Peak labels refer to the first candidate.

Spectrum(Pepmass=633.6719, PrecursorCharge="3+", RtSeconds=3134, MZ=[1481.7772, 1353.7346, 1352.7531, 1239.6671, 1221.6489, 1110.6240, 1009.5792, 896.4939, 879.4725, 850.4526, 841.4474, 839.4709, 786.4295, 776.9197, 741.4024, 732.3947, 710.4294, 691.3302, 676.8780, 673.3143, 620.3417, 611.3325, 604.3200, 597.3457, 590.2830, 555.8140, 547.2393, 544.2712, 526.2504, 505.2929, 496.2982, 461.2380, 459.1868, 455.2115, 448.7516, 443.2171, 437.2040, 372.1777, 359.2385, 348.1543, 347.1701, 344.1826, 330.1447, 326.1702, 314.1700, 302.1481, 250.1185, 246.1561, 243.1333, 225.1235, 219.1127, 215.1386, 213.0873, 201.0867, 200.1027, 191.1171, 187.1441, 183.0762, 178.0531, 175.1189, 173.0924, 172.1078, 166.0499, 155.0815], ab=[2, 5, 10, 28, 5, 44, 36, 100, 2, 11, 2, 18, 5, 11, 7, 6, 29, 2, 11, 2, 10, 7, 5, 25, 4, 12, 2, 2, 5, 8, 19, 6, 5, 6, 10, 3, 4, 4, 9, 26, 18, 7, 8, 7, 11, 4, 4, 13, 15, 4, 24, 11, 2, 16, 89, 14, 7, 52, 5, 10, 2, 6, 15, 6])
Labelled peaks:
  175.1189 y1+
  246.1561 y2+
  359.2385 y3+
  496.2982 y4+
  597.3457 y5+
  710.4294 y6+
  839.4709 y7+
  896.4939 y8+
  448.7516 y8++
  1009.5792 y9+
  505.2929 y9++
  1110.6240 y10+
  555.8140 y10++
  1239.6671 y11+
  620.3417 y11++
  1352.7531 y12+
  676.8780 y12++
  741.4024 y13++
  776.9197 y14++
  850.4526 y15++
  200.1027 b2+
  347.1701 b3+
  879.4725 y8-NH3+
  1221.6489 y11-H2O+
  611.3325 y11-H2O++
  732.3947 y13-H2O++
  841.4474 y15-H2O++
  183.0762 b2-NH3+
  330.1447 b3-NH3+
  172.1078 a2+
  173.0924 internal AE-CO
  187.1441 internal TL-CO
  191.1171 internal FA-CO
  201.0867 internal AE
  215.1386 internal TL
  219.1127 internal FA
  225.1235 internal EL-H2O
  243.1333 internal EL
  314.1700 internal AEL
  326.1702 internal LET-H2O
  344.1826 internal LET
  348.1543 internal FAE
  372.1777 internal ELE
  461.2380 internal FAEL
Suggested sequence: AQFAELETLGELTHIAR
Assignment confidence: 99%
Next best: none in contention
Calculated mass: 1897.9898 Da
Precursor error: +2.2 ppm
Matched intensity: 90%
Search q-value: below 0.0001
Order not fixed by the main ion series: A1-Q2

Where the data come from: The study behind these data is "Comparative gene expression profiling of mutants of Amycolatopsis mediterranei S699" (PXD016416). This one is from Amycolatopsis mediterranei S699. Sample conditions: material: cells. Digestion protease: trypsin. Recorded on Q Exactive.